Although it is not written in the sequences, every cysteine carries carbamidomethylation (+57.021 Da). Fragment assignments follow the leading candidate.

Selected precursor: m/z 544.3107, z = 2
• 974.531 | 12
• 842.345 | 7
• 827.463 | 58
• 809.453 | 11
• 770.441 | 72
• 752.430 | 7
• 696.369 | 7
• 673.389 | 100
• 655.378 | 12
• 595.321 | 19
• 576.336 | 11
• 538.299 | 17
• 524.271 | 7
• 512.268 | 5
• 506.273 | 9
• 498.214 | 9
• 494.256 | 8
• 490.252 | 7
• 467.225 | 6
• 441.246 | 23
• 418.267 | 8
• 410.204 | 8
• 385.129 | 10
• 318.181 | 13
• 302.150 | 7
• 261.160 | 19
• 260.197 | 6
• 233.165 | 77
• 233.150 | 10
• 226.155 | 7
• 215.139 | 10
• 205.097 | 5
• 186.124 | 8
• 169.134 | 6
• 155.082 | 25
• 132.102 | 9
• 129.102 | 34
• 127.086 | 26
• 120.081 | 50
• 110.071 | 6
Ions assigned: 120.081 (immonium F), 127.086 (int(GP-CO)), 132.102 (y1), 155.082 (int(GP)), 186.124 (int(GK)), 205.097 (int(FG)), 215.139 (y2-H2O), 233.150 (y2), 233.165 (a2), 261.160 (b2), 302.150 (int(FGP)), 318.181 (b3), 410.204 (int(PPGTG)), 418.267 (y4), 441.246 (int(PGTGK)), 538.299 (int(PPGTGK)), 576.336 (y6), 655.378 (y7-H2O), 673.389 (y7), 752.430 (y8-H2O), 770.441 (y8), 809.453 (y9-H2O), 827.463 (y9), 974.531 (y10)
Candidate: LFGPPGTGKTL
How sure: 99%
Molecular formula: C51H82N12O14
Precursor error: -0.5 ppm
Bonds covered: 8 of 10
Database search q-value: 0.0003
Neutral mass: 1086.607 Da

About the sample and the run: The material is from Caenorhabditis elegans. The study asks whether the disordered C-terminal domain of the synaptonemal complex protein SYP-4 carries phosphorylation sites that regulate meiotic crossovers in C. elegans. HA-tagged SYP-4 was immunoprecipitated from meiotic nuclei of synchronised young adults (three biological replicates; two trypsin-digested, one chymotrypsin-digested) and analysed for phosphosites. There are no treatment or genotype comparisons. Digestion was done with chymotrypsin.